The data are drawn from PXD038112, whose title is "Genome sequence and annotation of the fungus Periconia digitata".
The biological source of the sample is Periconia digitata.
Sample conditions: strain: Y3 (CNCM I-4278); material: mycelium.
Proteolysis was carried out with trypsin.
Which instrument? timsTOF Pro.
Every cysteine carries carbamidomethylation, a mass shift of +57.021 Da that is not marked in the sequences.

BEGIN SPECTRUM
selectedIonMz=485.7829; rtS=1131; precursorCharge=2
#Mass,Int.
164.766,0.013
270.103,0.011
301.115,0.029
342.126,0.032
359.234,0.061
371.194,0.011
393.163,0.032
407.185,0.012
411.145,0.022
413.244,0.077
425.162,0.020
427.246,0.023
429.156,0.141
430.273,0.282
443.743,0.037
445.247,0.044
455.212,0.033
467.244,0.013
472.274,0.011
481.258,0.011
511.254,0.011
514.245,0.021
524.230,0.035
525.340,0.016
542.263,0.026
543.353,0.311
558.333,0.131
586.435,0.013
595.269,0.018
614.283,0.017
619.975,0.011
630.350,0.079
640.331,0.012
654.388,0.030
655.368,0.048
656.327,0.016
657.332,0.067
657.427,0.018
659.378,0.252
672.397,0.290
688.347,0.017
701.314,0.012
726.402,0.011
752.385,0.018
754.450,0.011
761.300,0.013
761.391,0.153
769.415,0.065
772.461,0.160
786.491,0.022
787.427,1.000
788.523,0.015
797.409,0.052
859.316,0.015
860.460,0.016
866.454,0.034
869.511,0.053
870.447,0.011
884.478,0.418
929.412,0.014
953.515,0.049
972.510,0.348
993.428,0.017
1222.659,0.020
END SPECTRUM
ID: TPITIGNVR
Match confidence: fairly high
Chemical formula: C42H75N13O13
Bond coverage: 5 of 8
From protein: Geranylgeranyl pyrophosphate synthetase (PDIGIT_LOCUS13816, A0A9W4UT29)
Protein positions: 398-406
Precursor neutral mass: 969.551 Da
Order not fixed by the main ion series: G6-R9
Labelled peaks:
| m/z | ion |
|---|---|
| 445.247 | y4 |
| 558.333 | y5 |
| 659.378 | y6 |
| 754.450 | y7-H2O |
| 772.461 | y7 |
| 869.511 | y8 |
Probable co-eluting peptide: SPDELALAR/2 at m/z 486.26, with y3 359.234, b4 429.156, y4 430.273, y5 543.353, y6 672.397, y7 787.427, y8 884.478